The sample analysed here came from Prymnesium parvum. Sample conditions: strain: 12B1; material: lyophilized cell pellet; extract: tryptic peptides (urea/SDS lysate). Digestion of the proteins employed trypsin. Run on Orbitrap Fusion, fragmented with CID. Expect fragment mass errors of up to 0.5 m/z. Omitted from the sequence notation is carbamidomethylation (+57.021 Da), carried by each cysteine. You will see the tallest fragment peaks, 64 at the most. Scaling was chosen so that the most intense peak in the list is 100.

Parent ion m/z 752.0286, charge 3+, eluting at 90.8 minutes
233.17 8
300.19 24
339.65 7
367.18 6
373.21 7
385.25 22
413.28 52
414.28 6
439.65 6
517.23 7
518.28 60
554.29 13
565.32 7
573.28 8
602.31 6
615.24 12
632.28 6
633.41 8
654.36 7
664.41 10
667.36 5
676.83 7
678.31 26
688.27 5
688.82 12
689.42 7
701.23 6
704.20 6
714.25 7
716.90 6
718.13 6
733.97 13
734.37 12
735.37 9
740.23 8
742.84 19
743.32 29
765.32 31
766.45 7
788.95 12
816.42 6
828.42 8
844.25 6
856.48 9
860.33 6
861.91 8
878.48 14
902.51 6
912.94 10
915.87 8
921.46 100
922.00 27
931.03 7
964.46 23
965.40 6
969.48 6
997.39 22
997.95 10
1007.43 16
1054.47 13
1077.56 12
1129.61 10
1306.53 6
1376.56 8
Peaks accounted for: 300.19 b3 | 339.65 y5++ | 385.25 a4 | 413.28 b4 | 414.28 b4 M+1 | 439.65 y7++ | 517.23 b11++ | 518.28 y4 | 602.31 y10-H2O++ | 664.41 b7 | 678.31 y5 | 688.82 b14++ | 765.32 y6 | 766.45 y6 M+1 | 788.95 b16++ | 878.48 y7 | 921.46 y17++ | 1007.43 y8
Peptide matches:
#1 EGIIPGPPTGNTLELSCPNCK	90%
Mods: only the fixed ones | Calculated monoisotopic mass: 2253.0770 Da | Precursor mass error: -5.8 ppm | Intensity explained: 48% | Cleavages seen: 9 of 20 | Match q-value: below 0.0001 | Source protein: Uncharacterized protein (AB1Y20_013468, A0AB34IIT3) | Measured neutral mass: 2253.064 Da | Stretches of unproven order: E1-I3, P5-P7, P8-N11, T12-L13, P18-K21